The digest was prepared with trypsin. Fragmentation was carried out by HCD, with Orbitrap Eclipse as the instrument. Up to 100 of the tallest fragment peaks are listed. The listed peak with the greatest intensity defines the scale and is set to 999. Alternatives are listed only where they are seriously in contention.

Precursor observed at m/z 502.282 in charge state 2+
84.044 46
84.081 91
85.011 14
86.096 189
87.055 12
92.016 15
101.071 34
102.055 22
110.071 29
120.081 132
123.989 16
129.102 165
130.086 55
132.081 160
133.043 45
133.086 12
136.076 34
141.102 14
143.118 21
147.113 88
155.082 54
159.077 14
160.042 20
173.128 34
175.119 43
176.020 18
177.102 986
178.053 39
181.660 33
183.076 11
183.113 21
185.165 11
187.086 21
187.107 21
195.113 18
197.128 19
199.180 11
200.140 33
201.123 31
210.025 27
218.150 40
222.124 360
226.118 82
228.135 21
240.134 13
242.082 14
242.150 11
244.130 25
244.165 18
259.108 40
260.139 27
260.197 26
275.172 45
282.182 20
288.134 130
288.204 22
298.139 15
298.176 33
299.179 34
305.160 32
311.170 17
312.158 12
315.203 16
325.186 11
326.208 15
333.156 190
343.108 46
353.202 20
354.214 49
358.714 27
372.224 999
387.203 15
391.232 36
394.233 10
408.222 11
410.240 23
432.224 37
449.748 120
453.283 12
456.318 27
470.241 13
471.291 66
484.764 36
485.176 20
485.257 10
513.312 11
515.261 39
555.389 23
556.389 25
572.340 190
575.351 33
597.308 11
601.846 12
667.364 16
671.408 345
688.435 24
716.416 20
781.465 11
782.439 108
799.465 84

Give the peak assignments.
y4 at 372.224, a1 at 177.102, y7 at 671.408, b2 at 333.156, y6 at 572.340, y1-H2O at 129.102, immonium F at 120.081, y8-NH3 at 782.439, immonium K-NH3 at 84.081, y1 at 147.113, y8 at 799.465, int PGA at 226.118, y5 at 471.291, y1-NH3 at 130.086, int PG at 155.082, y4-H2O at 354.214, immonium Q-NH3 at 84.044, y3 at 275.172, y2 at 218.150, b4-H2O at 515.261, b3 at 432.224, y8-H2O^2 at 391.232, immonium Q at 101.071, int TVP at 298.176, y2-H2O at 200.140, a2 at 305.160, y2-NH3 at 201.123, int QV at 228.135, int VP at 197.128, int VPGA at 325.186

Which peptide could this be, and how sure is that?
[+57.0215]-FQVTVPGAK (confidence 0.90)

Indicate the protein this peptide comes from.
AHNAK nucleoprotein (Ahnak, E9Q616), residues 246 to 254.